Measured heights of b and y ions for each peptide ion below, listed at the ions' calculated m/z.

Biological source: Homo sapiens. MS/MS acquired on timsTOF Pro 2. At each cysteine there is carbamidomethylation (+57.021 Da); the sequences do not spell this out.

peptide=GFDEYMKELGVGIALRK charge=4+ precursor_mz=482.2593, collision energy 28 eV
463.811	45	y9^2
487.335	55	y4
592.380	67	y11^2
600.419	13	y5
657.441	100	y6
813.531	12	y8
926.615	24	y9

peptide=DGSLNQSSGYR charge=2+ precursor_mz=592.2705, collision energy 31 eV
395.204	100	y3
487.215	18	b5
569.268	62	y5
697.326	51	y6
811.369	63	y7

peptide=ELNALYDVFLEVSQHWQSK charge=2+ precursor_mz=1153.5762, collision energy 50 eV
541.298	49	b5
685.342	20	y5
704.361	49	b6
813.400	100	y6
900.432	98	y7
1128.543	22	y9
1241.627	90	y10
1487.764	22	y12

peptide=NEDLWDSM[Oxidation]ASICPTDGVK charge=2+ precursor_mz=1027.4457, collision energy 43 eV
244.093	26	b2
359.120	67	b3
472.204	100	b4
658.283	49	b5
773.310	43	b6
860.342	55	b7
1194.549	41	y11
1281.581	9	y12
1396.608	9	y13
1582.688	21	y14

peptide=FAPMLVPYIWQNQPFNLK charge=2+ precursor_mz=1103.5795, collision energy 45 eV
260.197	24	y2
316.166	95	b3
560.290	24	b5
618.361	74	y5
659.359	69	b6
919.475	26	b8
988.521	26	y8
1032.559	24	b9
1174.600	55	y9
1287.684	100	y10
1547.801	50	y12
1646.869	24	y13

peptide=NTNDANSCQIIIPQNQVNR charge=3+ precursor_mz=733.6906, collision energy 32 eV
315.670	65	y5^2
379.699	33	y6^2
388.230	33	y3
428.225	47	y7^2
484.767	45	y8^2
516.205	20	b5
630.248	25	b6
630.332	32	y5
717.280	24	b7
758.390	18	y6
855.443	100	y7
877.310	11	b8
968.527	28	y8
1005.369	13	b9
1081.611	29	y9
1118.453	15	b10
1194.695	5	y10
1231.537	22	b11
1344.621	19	b12

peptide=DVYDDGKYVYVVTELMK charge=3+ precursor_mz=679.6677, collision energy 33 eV
278.153	100	y2
397.172	19	b7^2
520.280	16	y4
608.220	32	b5
621.328	63	y5
720.396	59	y6
793.336	63	b7
819.464	68	y7
911.950	74	y15^2
956.400	31	b8
982.528	35	y8
1055.468	15	b9
1081.596	54	y9
1218.531	16	b10
1244.660	32	y10
1544.803	85	y13

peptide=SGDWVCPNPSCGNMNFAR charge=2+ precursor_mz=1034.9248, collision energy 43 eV
393.224	10	y3
446.167	72	b4
507.267	8	y4
545.235	100	b5
638.308	8	y5
705.266	40	b6
752.351	56	y6
802.319	18	b7
809.372	23	y7
916.362	29	b8
969.403	9	y8
1100.447	50	b10
1153.488	55	y10
1260.477	21	b11
1267.531	29	y11
1317.499	10	b12
1364.583	91	y12
1524.614	40	y13
1562.582	35	b14
1623.682	36	y14
1676.625	21	b15

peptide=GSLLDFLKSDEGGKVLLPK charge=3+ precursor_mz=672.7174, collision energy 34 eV
244.166	39	y2
258.145	61	b3
357.250	46	y3
371.229	23	b4
406.274	56	y8^2
470.334	49	y4
470.795	100	y9^2
486.256	25	b5
569.402	25	y5
571.824	47	y11^2
603.306	47	b11^2
633.324	25	b6
635.872	25	y12^2
660.328	34	b13^2
692.414	39	y13^2
697.497	65	y6
746.408	10	b7
754.519	51	y7
765.948	49	y14^2
773.909	22	b15^2
811.540	27	y8
823.462	36	y15^2
880.004	44	y16^2
936.546	13	y17^2
940.583	60	y9
961.535	10	b9
1055.609	38	y10
1142.642	77	y11
1205.605	9	b11
1270.737	60	y12
1319.648	36	b13

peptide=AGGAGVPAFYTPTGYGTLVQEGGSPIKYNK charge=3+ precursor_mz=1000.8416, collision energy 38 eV
314.146	100	b5
413.214	90	b6
424.219	22	y3
453.756	63	y8^2
482.267	32	y9^2
510.267	20	b7
581.304	31	b8
728.373	66	b9
762.451	12	y6
795.928	52	y15^2
992.484	51	b11
1005.021	11	y19^2
1055.544	31	y20^2
1092.568	38	y10
1137.076	33	y21^2
1210.610	10	y22^2
1246.129	22	y23^2
1294.655	94	y24^2
1370.684	22	b28^2
1372.700	11	y26^2

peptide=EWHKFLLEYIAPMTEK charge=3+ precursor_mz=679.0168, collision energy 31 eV
316.129	29	b2
377.203	22	y3
453.188	34	b3
476.744	58	y8^2
508.244	42	y4
542.285	21	b8^2
581.283	9	b4
605.296	88	y5
623.816	36	b9^2
676.333	100	y6
680.358	39	b10^2
715.877	9	b11^2
728.352	37	b5
789.417	36	y7
841.436	20	b6
860.461	42	y14^2
952.481	47	y8
953.500	24	y15^2
954.520	22	b7
1081.523	43	y9
1083.562	39	b8
1246.625	28	b9
1307.692	12	y11

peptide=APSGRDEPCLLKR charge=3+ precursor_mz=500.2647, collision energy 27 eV
393.736	26	y6^2
416.298	24	y3
485.706	11	b9^2
529.382	23	y4
584.279	12	b6
622.332	21	y10^2
665.848	100	y11^2
689.413	19	y5
713.321	16	b7
714.375	30	y12^2
786.465	11	y6

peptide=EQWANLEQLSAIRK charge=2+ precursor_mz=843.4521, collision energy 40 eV
303.214	22	y2
416.298	77	y3
444.188	21	b3
487.335	28	y4
515.225	61	b4
574.367	100	y5
629.268	23	b5
687.451	9	y6
742.352	10	b6
815.510	22	y7
871.394	24	b7
944.552	39	y8
999.453	10	b8
1057.636	56	y9
1112.537	87	b9
1171.679	54	y10
1242.716	41	y11
1428.796	39	y12